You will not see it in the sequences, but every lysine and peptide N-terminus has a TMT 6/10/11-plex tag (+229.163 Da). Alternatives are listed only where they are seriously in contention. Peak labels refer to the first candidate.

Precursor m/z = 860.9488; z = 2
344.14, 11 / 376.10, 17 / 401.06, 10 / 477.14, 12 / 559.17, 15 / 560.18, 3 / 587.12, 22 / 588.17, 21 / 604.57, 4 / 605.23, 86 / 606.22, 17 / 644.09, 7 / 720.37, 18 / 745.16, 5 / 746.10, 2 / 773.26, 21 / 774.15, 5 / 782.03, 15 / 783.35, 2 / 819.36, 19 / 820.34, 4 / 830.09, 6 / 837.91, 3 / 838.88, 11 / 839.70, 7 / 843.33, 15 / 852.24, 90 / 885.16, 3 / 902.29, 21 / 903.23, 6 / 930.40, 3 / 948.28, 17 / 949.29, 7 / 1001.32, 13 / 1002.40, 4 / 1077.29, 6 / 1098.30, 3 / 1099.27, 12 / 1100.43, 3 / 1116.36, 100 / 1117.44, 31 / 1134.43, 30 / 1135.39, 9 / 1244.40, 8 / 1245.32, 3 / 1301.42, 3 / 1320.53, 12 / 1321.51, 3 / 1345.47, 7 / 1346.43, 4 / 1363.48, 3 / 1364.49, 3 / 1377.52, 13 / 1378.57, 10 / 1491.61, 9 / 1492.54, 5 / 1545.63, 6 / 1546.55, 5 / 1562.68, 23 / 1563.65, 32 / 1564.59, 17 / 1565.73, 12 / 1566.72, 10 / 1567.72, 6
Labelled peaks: b8 = 1116.36, parent-H2O^2 = 852.24, y3 = 605.23, b8 isotope = 1117.44, y8 = 1134.43, b3 = 587.12, b5 = 773.26, b6 = 902.29, y5 = 819.36, y4 = 720.37, y3 isotope = 606.22, y1 = 376.10, y6 = 948.28, a3 = 559.17, y10 = 1377.52, b7 = 1001.32, y9 = 1320.53, b8-NH3 = 1099.27, y2 = 477.14, b1 = 344.14, b2 = 401.06, y10 isotope = 1378.57, y8 isotope = 1135.39, b9 = 1244.40, y6 isotope = 949.29, b10 = 1345.47, b4 = 644.09, b6 isotope = 903.23, y7 = 1077.29, a5 = 745.16, b5 isotope = 774.15, y5 isotope = 820.34, b7 isotope = 1002.40, b10 isotope = 1346.43, b9 isotope = 1245.32, y6-H2O = 930.40, y9 isotope = 1321.51, b6-NH3 = 885.16, b8-NH3 isotope = 1100.43, b8-H2O = 1098.30
Putative IDs:
1. NGWGEEVDQTK [0.99]
Modifications: only the fixed ones; Calculated mass: 1719.8834 Da; Mass error: -0.2 ppm; Backbone bonds with an ion: 10 of 10; Source protein: Trinucleotide repeat-containing gene 6B protein (TNRC6B, Q9UPQ9); Taxon: Homo sapiens; Residues whose order the peaks leave open: none

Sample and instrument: Source organism: Homo sapiens. Sample details: strain: WM3918; material: melanoma cells; genotype: CRKL overexpression; extract: anti-V5 immunoprecipitation; multiplexed groups: V5-tagged CRKL bait (6 replicates) and untagged CRKL control (5 replicates). Digestion protease: trypsin. How were the spectra acquired? On Orbitrap Fusion Lumos, using CID. Fragment masses are of low resolution, good to about 0.5 m/z.